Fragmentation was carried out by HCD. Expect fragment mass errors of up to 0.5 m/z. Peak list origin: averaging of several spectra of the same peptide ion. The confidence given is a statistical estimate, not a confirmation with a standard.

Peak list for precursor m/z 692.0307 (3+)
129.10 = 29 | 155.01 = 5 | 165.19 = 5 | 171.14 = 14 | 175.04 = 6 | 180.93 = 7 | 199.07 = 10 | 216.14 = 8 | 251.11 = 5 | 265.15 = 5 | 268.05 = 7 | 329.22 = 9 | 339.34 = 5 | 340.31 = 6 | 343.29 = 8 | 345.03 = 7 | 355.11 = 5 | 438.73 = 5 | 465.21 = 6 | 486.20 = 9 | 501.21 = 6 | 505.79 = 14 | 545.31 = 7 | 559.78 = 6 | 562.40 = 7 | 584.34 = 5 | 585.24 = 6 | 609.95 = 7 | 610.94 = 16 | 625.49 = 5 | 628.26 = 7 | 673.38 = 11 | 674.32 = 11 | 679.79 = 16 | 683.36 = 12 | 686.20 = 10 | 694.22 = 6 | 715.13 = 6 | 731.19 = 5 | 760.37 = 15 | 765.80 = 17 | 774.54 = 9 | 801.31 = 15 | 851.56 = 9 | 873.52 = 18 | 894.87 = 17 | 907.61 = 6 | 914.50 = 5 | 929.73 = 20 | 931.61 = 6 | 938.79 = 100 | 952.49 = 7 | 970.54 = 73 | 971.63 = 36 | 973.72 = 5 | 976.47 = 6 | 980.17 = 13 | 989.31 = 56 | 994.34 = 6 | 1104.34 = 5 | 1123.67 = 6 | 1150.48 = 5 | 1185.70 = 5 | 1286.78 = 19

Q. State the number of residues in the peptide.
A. It contains 22 residues.

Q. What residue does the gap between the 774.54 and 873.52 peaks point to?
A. Subtraction gives 98.98, which matches the residue mass of valine (V) (99.07).

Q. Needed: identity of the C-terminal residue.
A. R, arginine.

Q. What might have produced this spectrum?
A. PTSSTATAATSKPVTSVASGPR [99%]

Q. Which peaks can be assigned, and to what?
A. y3++ 165.19, a2 171.14, y1 175.04, b2 199.07, b3-H2O 268.05, y3 329.22, b4-H2O 355.11, b6 545.31, y12-H2O++ 584.34, b7-H2O 628.26, y7 673.38, y14++ 679.79, prec-H2O+++ 686.20, y15++ 715.13, a9 760.37, y16++ 765.80, y8 774.54, y17++ 801.31, y18++ 851.56, y9 873.52, y19++ 894.87, y20-H2O++ 929.73, y20++ 938.79, y10-H2O 952.49, y10 970.54, y10 isotope 971.63, b11 976.47, y21-H2O++ 980.17, y21++ 989.31, y12 1185.70, y13 1286.78

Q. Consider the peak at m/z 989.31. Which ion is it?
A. Peak m/z 989.31 -> y21++: the last 21 residues (TSSTATAATSKPVTSVASGPR), charge 2+.

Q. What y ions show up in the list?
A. y1, y3, y7, y8, y9, y10, y12, y13, y14, y15, y16, y17, y18, y19, y20 and y21.